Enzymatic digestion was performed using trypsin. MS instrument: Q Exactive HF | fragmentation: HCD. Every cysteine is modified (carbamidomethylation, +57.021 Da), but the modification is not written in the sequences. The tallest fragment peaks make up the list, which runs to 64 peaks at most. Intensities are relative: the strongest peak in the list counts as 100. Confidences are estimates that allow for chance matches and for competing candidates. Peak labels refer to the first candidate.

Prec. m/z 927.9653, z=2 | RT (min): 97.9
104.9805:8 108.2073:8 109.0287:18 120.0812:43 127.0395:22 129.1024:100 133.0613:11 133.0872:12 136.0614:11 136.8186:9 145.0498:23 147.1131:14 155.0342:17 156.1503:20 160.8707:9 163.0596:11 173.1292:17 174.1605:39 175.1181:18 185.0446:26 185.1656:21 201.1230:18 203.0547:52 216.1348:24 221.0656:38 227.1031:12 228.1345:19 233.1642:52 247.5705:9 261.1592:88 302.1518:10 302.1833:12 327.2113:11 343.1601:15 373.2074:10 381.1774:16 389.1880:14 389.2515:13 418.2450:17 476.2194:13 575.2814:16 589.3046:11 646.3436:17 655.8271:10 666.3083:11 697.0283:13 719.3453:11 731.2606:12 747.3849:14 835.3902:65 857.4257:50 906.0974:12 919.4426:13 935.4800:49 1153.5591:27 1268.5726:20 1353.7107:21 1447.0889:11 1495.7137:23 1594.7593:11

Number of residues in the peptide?
16 residues in total.

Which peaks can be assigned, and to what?
| m/z | ion |
|---|---|
| 175.1181 | y1 |
| 389.2515 | y3 |
| 646.3436 | y5 |
| 747.3849 | y6 |
| 935.4800 | y8 |
| 1153.5591 | y9 |
| 1268.5726 | y10 |
| 1495.7137 | y13 |
| 1594.7593 | y14 |
| 261.1592 | b2 |
| 233.1642 | a2 |
| 919.4426 | prec-NH3^2 |
| 228.1345 | GGL internal |
| 343.1601 | GGLD internal |
| 120.0812 | imm F |

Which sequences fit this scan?
* LFVGGLDW[+31.9898]STTQETLR - very likely, 90%

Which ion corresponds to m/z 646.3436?
m/z 646.3436 is identified as y5, representing the last 5 residues (QETLR), charge 1+.

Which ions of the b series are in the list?
b2.

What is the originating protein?
DAZ-associated protein 1 (DAZAP1, Q96EP5), residues 12 to 27.